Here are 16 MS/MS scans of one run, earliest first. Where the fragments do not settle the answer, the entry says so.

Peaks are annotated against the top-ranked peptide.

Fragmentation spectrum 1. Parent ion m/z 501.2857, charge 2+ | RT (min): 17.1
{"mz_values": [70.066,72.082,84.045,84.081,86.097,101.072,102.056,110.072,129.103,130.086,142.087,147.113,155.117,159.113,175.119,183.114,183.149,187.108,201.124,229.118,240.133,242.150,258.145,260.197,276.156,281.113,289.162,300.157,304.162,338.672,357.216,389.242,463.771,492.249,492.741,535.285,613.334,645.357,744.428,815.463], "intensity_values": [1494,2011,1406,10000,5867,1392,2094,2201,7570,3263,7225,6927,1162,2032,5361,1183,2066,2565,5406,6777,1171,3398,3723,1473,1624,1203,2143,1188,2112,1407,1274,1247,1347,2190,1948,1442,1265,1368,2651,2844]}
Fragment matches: 72.08 (V immonium), 84.05 (E-H2O immonium), 84.08 (K-NH3 immonium), 86.10 (L/I immonium), 101.07 (Q immonium), 102.06 (E immonium), 129.10 (y1-H2O), 130.09 (y1-NH3), 147.11 (y1), 159.11 (a1), 240.13 (b2-H2O), 258.15 (b2), 276.16 (y2), 357.22 (b3), 389.24 (y3), 613.33 (b5), 645.36 (y5), 744.43 (y6), 815.46 (y7)
Candidate peptides:
1) K[+58.0055]AVQQLEK [moderate, 75%]
Measured neutral mass: 1000.557 Da

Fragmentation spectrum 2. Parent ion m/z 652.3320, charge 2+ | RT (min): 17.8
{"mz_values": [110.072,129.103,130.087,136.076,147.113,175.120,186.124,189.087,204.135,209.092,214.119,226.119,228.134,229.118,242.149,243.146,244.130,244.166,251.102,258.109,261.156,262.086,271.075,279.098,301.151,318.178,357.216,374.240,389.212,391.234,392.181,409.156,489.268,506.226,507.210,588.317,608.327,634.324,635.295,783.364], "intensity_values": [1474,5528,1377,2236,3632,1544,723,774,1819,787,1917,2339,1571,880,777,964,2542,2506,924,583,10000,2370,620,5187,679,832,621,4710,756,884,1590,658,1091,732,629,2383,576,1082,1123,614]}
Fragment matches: 110.07 (H immonium), 129.10 (y1-H2O), 130.09 (y1-NH3), 147.11 (y1), 186.12 (y2-H2O), 189.09 (b2), 204.14 (y2), 258.11 (b3-H2O), 301.15 (y3-NH3), 318.18 (y3), 389.21 (y4), 392.18 (b8-H2O^2), 608.33 (y12^2), 783.36 (b8-H2O)
Candidate peptides:
1) STSTHSSIIANGK as its M+1 isotope [moderate, 80%]
2) STSTHSSIIAN[+0.9840]GK [very low, 10%]
Deamidation and a 13C precursor both add about 1 Da.
From protein: ANK_REP_REGION domain-containing protein (CELE_T07C4.3, A0A8S4SL88); Measured neutral mass: 1302.649 Da (M+1 peak)

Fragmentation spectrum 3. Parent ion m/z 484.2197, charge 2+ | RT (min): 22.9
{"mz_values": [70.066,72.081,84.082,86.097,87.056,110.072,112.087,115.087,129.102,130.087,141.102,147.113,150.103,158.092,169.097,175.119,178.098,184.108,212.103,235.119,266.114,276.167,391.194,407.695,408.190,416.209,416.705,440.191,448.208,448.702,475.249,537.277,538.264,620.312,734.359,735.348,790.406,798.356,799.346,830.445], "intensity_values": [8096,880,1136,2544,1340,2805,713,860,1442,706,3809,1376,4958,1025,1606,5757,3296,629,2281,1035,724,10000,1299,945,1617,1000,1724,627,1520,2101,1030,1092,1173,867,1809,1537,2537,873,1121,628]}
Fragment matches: 70.07 (P immonium), 87.06 (N immonium), 112.09 (R-NH3 immonium), 141.10 (a2), 158.09 (y1-NH3), 169.10 (b2), 175.12 (y1), 184.11 (internal PN-CO), 212.10 (internal PN), 266.11 (b3-NH3), 276.17 (y2), 391.19 (y3), 416.71 (y7-CH4SO^2), 440.19 (y7-NH3^2), 448.70 (y7^2), 538.26 (y4), 735.35 (y6-CH4SO), 799.35 (y6)
Candidate peptides:
1) APNM[+15.9949]FN[+0.9840]TR [very high, 98%]
PTMs: oxidation on M4 and deamidation on N6; Calculated mass: 966.4229 Da; Bonds covered: 6 of 7; From protein: Small ribosomal subunit protein eS1 (rps-3A, P48154); Measured neutral mass: 966.425 Da; Order taken from the database: N3-M4

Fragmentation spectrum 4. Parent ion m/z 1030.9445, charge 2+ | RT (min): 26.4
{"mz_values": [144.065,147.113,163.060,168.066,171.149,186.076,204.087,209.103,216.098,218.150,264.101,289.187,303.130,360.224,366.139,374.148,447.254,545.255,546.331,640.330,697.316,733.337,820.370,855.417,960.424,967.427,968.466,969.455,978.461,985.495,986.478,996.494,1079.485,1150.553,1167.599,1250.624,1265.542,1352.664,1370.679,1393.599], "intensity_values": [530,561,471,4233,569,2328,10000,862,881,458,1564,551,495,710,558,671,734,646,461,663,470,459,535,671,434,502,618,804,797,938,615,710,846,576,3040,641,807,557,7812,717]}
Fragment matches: 264.10 (y2), 374.15 (y3-H2O), 545.26 (b5), 697.32 (b15^2), 733.34 (b7), 820.37 (b8), 960.42 (b10-H2O), 1079.49 (b11), 1265.54 (b13), 1393.60 (b15)
Candidate peptides:
1) KTEADSTSGTTGEGATSSQMN as its M+1 isotope [high, 90%]
PTMs: none; Calculated mass: 2058.8648 Da; Bonds covered: 7 of 20; From protein: Domain of unknown function DX domain-containing protein (CELE_T10E9.4, O01600); Measured neutral mass: 2059.874 Da (M+1 peak); Order taken from the database: K1-D5, S6-T7, G9-T11, G12-E13, G14-A15, T16-Q19, M20-N21

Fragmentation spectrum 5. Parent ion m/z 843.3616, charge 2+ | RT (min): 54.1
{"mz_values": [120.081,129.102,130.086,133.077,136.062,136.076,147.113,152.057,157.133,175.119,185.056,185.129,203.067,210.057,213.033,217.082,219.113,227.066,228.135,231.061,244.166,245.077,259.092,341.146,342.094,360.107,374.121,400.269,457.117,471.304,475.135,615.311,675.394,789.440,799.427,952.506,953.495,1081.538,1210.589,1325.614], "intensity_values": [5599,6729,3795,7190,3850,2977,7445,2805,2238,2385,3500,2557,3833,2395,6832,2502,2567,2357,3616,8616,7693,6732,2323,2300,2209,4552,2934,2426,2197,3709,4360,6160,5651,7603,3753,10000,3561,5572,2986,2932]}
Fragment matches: 120.08 (F immonium), 129.10 (y1-H2O), 130.09 (y1-NH3), 136.08 (Y immonium), 147.11 (y1), 203.07 (a2), 217.08 (internal DE-CO), 219.11 (internal FA), 227.07 (internal DE-H2O), 231.06 (b2), 244.17 (y2), 245.08 (internal DE), 259.09 (internal EE), 342.09 (b3-H2O), 360.11 (b3), 374.12 (internal EDE), 400.27 (y3), 457.12 (b4-H2O), 471.30 (y4), 475.14 (b4), 675.39 (y6), 789.44 (y7), 952.51 (y8), 1081.54 (y9), 1210.59 (y10), 1325.61 (y11)
Candidate peptides:
1) DDEDEEYNGFARPK as its M+1 isotope [very high, 99%]
PTMs: none; Calculated mass: 1683.7013 Da; Bonds covered: 11 of 13; From protein: Protein SDA1 homolog (pro-3, Q9NEU2); Measured neutral mass: 1684.709 Da (M+1 peak); Order taken from the database: G9-F10

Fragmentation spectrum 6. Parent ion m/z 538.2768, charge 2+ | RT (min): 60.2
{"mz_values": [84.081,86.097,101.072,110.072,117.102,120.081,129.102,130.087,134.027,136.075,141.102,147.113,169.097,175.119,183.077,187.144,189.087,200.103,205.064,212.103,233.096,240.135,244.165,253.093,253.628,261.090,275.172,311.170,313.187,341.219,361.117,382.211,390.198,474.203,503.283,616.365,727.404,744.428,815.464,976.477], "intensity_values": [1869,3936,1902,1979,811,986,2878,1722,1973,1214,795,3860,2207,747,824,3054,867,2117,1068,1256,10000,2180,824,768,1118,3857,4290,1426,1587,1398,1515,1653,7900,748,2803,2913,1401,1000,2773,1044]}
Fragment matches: no ion series assigned
Candidate peptides: no confident match
Measured neutral mass: 1074.539 Da

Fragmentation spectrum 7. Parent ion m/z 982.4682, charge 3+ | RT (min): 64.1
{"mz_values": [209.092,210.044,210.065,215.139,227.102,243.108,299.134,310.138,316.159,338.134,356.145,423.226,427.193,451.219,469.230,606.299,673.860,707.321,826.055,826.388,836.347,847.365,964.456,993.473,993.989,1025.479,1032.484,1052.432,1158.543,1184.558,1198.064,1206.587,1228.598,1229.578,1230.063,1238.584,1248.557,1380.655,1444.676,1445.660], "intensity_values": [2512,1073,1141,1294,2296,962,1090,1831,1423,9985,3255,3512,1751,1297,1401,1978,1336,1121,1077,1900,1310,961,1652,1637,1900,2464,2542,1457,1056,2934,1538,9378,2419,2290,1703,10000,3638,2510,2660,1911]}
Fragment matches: 209.09 (b2-H2O), 227.10 (b2), 243.11 (internal NQ), 299.13 (internal PSN), 338.13 (b3-H2O), 356.15 (b3), 427.19 (internal PSNQ), 451.22 (b4-H2O), 469.23 (b4), 606.30 (internal PGEHGK), 707.32 (y7), 836.35 (y8), 1025.48 (y20^2), 1052.43 (y10), 1184.56 (y12-CH4SO), 1206.59 (y24-CH4SO^2), 1229.58 (y24-H2O^2), 1230.06 (y24-NH3^2), 1238.58 (y24^2), 1248.56 (y12), 1444.68 (y14)
Candidate peptides:
1) EPEIPSNQPGEHGKPVPVTDEEGM[+15.9949]AAGR as its M+1 isotope [high, 90%]
PTMs: oxidation on M24; Calculated mass: 2943.3669 Da; Bonds covered: 9 of 27; From protein: Probable N-acetylgalactosaminyltransferase 7 (gly-7, O61397); Measured neutral mass: 2944.383 Da (M+1 peak); Order taken from the database: E1-P2, P5-Q8, P9-K14, P15-V16, P17-V18, T19-D20, E22-R28

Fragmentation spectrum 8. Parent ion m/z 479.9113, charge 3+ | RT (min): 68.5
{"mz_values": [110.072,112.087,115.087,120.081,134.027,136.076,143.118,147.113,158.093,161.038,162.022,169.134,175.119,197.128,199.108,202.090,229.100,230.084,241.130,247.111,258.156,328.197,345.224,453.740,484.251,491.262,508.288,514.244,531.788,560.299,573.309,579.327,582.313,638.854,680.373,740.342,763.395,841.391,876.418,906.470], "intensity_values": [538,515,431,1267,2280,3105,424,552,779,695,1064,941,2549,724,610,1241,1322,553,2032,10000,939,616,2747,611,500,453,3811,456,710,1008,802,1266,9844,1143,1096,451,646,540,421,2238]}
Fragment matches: 112.09 (R-NH3 immonium), 136.08 (Y immonium), 158.09 (y1-NH3), 175.12 (y1), 258.16 (internal TR), 328.20 (y3-NH3), 345.22 (y3), 453.74 (y8^2), 484.25 (internal TRPE), 491.26 (y4-NH3), 508.29 (y4), 514.24 (b4-NH3), 531.79 (y9^2), 573.31 (y10-H2O^2), 579.33 (y5), 582.31 (y10^2), 638.85 (y11^2), 680.37 (y6), 740.34 (b6-NH3), 841.39 (b7-NH3), 906.47 (y8)
Candidate peptides:
1) C[+57.0215]ITRPETAYGLR as its M+1 isotope [low, 50%]
2) C[+57.0215]ITR[+0.9840]PETAYGLR [very low, 20%]
Deamidation and a 13C precursor both add about 1 Da.
Measured neutral mass: 1436.712 Da (M+1 peak)

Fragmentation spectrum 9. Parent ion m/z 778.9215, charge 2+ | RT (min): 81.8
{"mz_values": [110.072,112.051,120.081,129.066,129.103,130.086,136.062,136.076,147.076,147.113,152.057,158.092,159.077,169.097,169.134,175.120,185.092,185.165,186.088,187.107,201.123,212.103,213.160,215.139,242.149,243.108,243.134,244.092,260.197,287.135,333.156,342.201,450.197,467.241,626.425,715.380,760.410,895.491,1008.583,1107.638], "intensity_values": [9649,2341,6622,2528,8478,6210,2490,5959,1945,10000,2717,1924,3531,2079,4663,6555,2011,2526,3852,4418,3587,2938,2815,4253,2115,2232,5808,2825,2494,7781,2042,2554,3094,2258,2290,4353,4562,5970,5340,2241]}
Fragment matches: 129.10 (y1-H2O), 130.09 (y1-NH3), 136.08 (Y immonium), 147.11 (y1), 159.08 (b2), 260.20 (y2), 287.14 (b3), 450.20 (b4), 895.49 (y7), 1008.58 (y8), 1107.64 (y9)
Candidate peptides:
1) TGQYVLGYK[+58.0055]QTLK [moderate, 70%]
Measured neutral mass: 1555.828 Da

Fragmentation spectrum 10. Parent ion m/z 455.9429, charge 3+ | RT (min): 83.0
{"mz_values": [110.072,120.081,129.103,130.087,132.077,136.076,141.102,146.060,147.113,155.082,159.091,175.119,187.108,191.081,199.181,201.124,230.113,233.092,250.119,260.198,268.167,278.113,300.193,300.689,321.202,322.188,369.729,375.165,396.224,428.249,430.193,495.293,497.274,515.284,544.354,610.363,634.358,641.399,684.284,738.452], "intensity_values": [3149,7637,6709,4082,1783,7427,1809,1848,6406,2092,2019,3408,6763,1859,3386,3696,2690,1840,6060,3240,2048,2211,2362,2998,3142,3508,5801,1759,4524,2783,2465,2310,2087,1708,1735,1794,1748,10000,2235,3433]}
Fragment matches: 129.10 (y1-H2O), 130.09 (y1-NH3), 147.11 (y1), 268.17 (internal PGI), 300.19 (b2), 321.20 (y6^2), 369.73 (y7^2), 396.22 (internal PGIQ), 428.25 (b3), 495.29 (internal PGIQV), 497.27 (b4-H2O), 515.28 (b4), 544.35 (y5), 610.36 (b11^2), 641.40 (y6), 738.45 (y7)
Candidate peptides:
1) LK[+58.0055]QSLPPGIQVK [moderate, 75%]
Measured neutral mass: 1364.807 Da

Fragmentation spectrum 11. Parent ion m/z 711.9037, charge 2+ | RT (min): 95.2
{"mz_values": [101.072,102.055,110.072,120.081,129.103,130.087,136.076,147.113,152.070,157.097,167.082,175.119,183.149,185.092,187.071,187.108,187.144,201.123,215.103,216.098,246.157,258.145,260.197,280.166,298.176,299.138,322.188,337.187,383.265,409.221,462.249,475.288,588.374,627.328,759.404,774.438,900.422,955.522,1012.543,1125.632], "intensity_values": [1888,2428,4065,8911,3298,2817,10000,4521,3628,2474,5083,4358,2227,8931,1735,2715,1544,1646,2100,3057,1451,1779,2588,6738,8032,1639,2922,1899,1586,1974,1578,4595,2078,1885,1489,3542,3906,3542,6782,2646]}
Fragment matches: 101.07 (Q immonium), 102.06 (E immonium), 129.10 (y1-H2O), 130.09 (y1-NH3), 147.11 (y1), 157.10 (a2), 167.08 (b2-H2O), 185.09 (b2), 201.12 (internal SI), 258.15 (y2-NH3), 280.17 (b3-H2O), 298.18 (b3), 759.40 (y6), 955.52 (y8), 1012.54 (y9), 1125.63 (y10)
Candidate peptides:
1) PSILGPVQQEVQK [very high, 99%]
PTMs: none; Calculated mass: 1421.7878 Da; Bonds covered: 6 of 12; From protein: Alpha-(1,6)-fucosyltransferase (fut-8, G5EFE7); Measured neutral mass: 1421.793 Da; Order taken from the database: P1-S2, P6-V7, Q8-Q12

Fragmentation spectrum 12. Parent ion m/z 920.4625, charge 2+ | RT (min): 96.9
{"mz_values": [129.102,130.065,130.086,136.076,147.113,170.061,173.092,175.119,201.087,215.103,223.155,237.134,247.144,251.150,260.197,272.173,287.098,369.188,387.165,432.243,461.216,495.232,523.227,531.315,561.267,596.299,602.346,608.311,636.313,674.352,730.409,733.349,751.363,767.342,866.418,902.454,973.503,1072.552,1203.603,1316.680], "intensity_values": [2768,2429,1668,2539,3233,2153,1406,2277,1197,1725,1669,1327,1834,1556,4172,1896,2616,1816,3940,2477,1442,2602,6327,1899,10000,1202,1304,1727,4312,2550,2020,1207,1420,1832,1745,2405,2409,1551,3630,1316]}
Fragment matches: 129.10 (y1-H2O), 130.09 (y1-NH3), 147.11 (y1), 215.10 (internal DV), 223.16 (internal HI-CO), 237.13 (internal VH), 251.15 (internal HI), 260.20 (y2), 287.10 (b3), 432.24 (y4), 495.23 (a5), 523.23 (b5), 531.32 (y5), 602.35 (y6), 608.31 (a6), 636.31 (b6), 730.41 (y8), 767.34 (b7), 866.42 (b8), 902.45 (y10), 973.50 (y11), 1072.55 (y12), 1203.60 (y13), 1316.68 (y14)
Candidate peptides:
1) GNDVHIMVAGDGAAVGDLK as its M+1 isotope [very high, 99%]
PTMs: none; Calculated mass: 1837.8992 Da; Bonds covered: 12 of 18; From protein: Peptidase M16 N-terminal domain-containing protein (ucr-2.3, Q9TZ33); Measured neutral mass: 1838.910 Da (M+1 peak); Order taken from the database: G1-D3, V4-H5, G10-D11, G12-A13, G16-D17

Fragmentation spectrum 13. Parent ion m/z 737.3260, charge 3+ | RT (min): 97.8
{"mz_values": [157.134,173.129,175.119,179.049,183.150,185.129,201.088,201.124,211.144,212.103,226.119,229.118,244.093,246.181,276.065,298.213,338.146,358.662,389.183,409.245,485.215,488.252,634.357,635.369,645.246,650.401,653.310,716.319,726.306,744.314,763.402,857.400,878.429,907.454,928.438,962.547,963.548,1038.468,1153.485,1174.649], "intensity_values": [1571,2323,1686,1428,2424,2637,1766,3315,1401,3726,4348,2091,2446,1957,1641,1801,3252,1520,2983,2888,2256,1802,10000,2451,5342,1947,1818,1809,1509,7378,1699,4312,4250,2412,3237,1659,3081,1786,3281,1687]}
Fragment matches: 157.13 (internal LA-CO), 185.13 (internal LA), 201.09 (b2), 226.12 (internal PQ), 246.18 (y2), 276.07 (internal N[+0.9840]C[+57.0215]), 338.15 (b3), 389.18 (internal PQY), 409.25 (y3), 485.22 (b4), 488.25 (internal PQYV), 634.36 (y5), 645.25 (b5), 716.32 (a6), 726.31 (b6-H2O), 744.31 (b6), 763.40 (y6), 857.40 (b7), 878.43 (y7), 928.44 (b8), 1038.47 (y8), 1153.49 (y9)
Candidate peptides:
1) EAHFC[+57.0215]VLAEN[+0.9840]C[+57.0215]DEPQYVK [very high, 98%]
PTMs: carbamidomethylation on C5, deamidation on N10 and carbamidomethylation on C11; Calculated mass: 2208.9456 Da; Bonds covered: 14 of 17; From protein: Small ribosomal subunit protein eS12 (rps-12, P49196); Measured neutral mass: 2208.956 Da; Order taken from the database: E1-A2, P14-Q15, V17-K18

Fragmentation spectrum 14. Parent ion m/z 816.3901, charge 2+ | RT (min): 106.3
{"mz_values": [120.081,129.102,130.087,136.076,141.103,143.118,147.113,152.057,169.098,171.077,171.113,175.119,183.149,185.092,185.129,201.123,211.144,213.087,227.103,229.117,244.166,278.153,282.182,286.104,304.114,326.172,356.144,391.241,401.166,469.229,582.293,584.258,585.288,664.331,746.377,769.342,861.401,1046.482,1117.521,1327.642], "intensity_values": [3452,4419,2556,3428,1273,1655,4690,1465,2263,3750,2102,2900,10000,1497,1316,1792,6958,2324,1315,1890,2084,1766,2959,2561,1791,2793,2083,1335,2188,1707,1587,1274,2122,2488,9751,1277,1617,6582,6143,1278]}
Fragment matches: 129.10 (y1-H2O), 130.09 (y1-NH3), 147.11 (y1), 171.08 (b2-H2O), 183.15 (internal PL-CO), 185.09 (internal DP-CO), 185.13 (internal LA), 211.14 (internal PL), 213.09 (internal DP), 227.10 (internal PE), 278.15 (y2), 282.18 (internal PLA), 286.10 (b3-H2O), 304.11 (b3), 326.17 (internal DPL), 356.14 (internal PEE), 391.24 (y3), 401.17 (b4), 469.23 (internal PEEL), 585.29 (b6), 664.33 (y12^2), 746.38 (y6), 861.40 (y7), 1046.48 (y9), 1117.52 (y10)
Candidate peptides:
1) STDPLAGQDPEELMK as its M+1 isotope [very high, 99%]
PTMs: none; Calculated mass: 1629.7556 Da; Bonds covered: 9 of 14; From protein: Methyltransferase domain-containing protein (CELE_H20J04.9, Q4W5T6); Measured neutral mass: 1630.766 Da (M+1 peak); Order taken from the database: S1-D3, G7-Q8, P10-E12

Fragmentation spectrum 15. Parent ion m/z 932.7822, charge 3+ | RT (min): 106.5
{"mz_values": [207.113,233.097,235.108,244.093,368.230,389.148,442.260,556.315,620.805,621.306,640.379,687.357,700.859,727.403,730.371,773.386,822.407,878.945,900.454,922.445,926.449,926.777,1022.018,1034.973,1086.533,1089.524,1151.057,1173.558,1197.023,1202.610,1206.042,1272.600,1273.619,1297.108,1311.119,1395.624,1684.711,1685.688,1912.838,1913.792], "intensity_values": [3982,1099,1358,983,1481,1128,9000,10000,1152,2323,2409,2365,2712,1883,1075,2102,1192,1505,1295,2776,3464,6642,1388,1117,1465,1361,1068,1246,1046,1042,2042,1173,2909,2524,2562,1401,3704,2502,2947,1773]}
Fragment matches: 207.11 (a2), 235.11 (b2), 244.09 (internal NE), 368.23 (y3-NH3), 442.26 (y8^2), 556.32 (y10^2), 640.38 (y6), 700.86 (y13^2), 727.40 (y7), 822.41 (y15^2), 878.95 (y16^2), 926.45 (precursor-H2O^3), 926.78 (precursor-NH3^3), 1022.02 (y18-NH3^2), 1034.97 (b17^2), 1086.53 (y19-NH3^2), 1151.06 (y20-NH3^2), 1197.02 (b21-H2O^2), 1206.04 (b21^2), 1272.60 (y22-NH3^2), 1311.12 (b23^2), 1395.62 (b11), 1684.71 (b14), 1912.84 (b16)
Candidate peptides:
1) SFNEEEFRLNESSDIDRSPASPLR as its M+1 isotope [high, 90%]
PTMs: none; Calculated mass: 2794.3158 Da; Bonds covered: 10 of 23; From protein: KH domain-containing protein akap-1 (akap-1, Q09285); Measured neutral mass: 2795.325 Da (M+1 peak); Order taken from the database: S1-F2, N3-R8, N10-E11, S12-D14, I15-D16, P19-S21, P22-L23

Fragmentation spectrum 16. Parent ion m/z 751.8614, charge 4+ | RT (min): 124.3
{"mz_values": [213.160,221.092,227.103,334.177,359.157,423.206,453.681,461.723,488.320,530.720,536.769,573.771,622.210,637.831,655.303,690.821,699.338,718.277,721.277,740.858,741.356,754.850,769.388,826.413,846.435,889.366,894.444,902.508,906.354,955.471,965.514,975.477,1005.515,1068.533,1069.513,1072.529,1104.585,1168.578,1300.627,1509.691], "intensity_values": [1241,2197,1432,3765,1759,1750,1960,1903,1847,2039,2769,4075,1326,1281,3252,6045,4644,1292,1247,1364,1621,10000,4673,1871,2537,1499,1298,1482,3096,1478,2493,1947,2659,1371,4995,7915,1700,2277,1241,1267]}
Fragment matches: 227.10 (internal PE), 423.21 (internal PPPM), 488.32 (y4), 536.77 (y9^2), 573.77 (b9^2), 655.30 (b10^2), 690.82 (b11^2), 699.34 (y12^2), 754.85 (b12^2), 846.44 (y7), 894.44 (b7), 975.48 (y8), 1072.53 (y9), 1300.63 (y11)
Candidate peptides:
1) RAQDLFYHDYAQPPPMPEENDSLIR as its M+2 isotope [high, 90%]
PTMs: none; Calculated mass: 3001.4029 Da; Bonds covered: 11 of 24; From protein: Pleiotropic regulator 1 (plrg-1, G5EEL2); Measured neutral mass: 3003.416 Da (M+2 peak); Order taken from the database: R1-Y7, H8-D9, P15-M16, E19-D21, S22-R25

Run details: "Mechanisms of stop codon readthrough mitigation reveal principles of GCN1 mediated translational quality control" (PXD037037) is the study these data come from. The study's record names Caenorhabditis elegans and Homo sapiens. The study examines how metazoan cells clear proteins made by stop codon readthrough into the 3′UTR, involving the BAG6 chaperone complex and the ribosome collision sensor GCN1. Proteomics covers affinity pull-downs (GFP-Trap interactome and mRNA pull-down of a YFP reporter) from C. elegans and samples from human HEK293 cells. Proteins were proteolysed with trypsin. Instrument: Q Exactive HF (fragmentation by HCD).